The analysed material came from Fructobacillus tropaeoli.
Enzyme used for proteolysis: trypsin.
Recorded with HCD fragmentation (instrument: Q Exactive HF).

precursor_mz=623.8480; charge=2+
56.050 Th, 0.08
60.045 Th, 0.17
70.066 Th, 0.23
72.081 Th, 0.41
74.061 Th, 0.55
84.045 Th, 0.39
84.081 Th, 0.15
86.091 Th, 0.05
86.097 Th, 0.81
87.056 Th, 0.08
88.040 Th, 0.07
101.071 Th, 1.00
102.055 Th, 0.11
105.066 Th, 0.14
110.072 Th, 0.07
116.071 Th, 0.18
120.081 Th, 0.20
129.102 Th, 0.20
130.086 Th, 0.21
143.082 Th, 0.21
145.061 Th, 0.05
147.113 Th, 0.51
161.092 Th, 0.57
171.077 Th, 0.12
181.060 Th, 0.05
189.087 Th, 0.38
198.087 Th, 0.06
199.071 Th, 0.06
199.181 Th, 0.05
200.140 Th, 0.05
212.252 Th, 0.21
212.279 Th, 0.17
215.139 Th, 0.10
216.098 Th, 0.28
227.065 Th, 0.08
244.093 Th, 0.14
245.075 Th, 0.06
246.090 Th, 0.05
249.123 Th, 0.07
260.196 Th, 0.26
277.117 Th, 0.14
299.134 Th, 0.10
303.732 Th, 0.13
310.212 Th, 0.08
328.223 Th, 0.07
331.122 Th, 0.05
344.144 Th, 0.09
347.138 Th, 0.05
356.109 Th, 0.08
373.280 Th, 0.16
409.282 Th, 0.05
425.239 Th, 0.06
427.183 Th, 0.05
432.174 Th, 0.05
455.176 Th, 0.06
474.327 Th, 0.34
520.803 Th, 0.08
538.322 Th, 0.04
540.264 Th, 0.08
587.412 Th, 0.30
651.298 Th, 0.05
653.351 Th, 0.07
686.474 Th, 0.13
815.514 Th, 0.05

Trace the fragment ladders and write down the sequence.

Precursor m/z 623.8480 at 2+ works out to 1245.681 Da neutral mass.

For the y series, read from the C-terminus and start from water plus a proton (19.018):
y1 147.113: +128.095 = K
y2 260.196: +113.083 = L/I
y3 373.280: +113.084 = L/I
y4 474.327: +101.047 = T
y5 587.412: +113.085 = L/I
y6 686.474: +99.062 = V
y7 815.514: +129.040 = E
From the last y ion up to MH+: 431.17 = a stretch that the mass alone does not identify

The b ions, taken from the N-terminus, build up from a proton (1.007):
b2 189.087: +188.080 = possibly G + M, or S + T
b4 432.174: +243.087 = possibly D + Q, or E + N, or G + W

What the steps support is <188.080><243.087>EVLTLLK; they leave the rest open. I and L are not distinguished.

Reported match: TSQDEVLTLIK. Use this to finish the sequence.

188.080: TS, 188.080 by calculation
243.087: QD, 243.086 by calculation
The whole peptide comes to 1245.682 Da, against 1245.681 measured.

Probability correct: 99%
Peak assignments:
- 60.045: S immonium
- 72.081: V immonium
- 74.061: a1
- 84.045: E-H2O immonium
- 84.081: K-NH3 immonium
- 86.097: L/I immonium
- 88.040: D immonium
- 101.071: Q immonium
- 102.055: E immonium
- 129.102: y1-H2O
- 130.086: y1-NH3
- 147.113: y1
- 161.092: a2
- 171.077: b2-H2O
- 189.087: b2
- 198.087: internal SQ-H2O
- 215.139: internal LT
- 216.098: internal SQ
- 227.065: internal DE-H2O
- 244.093: internal QD
- 245.075: internal DE
- 260.196: y2
- 299.134: b3-H2O
- 310.212: internal LTL-H2O
- 328.223: internal LTL
- 331.122: internal SQD
- 344.144: internal DEV
- 373.280: y3
- 432.174: b4
- 474.327: y4
- 520.803: y9-H2O++
- 587.412: y5
- 686.474: y6
- 815.514: y7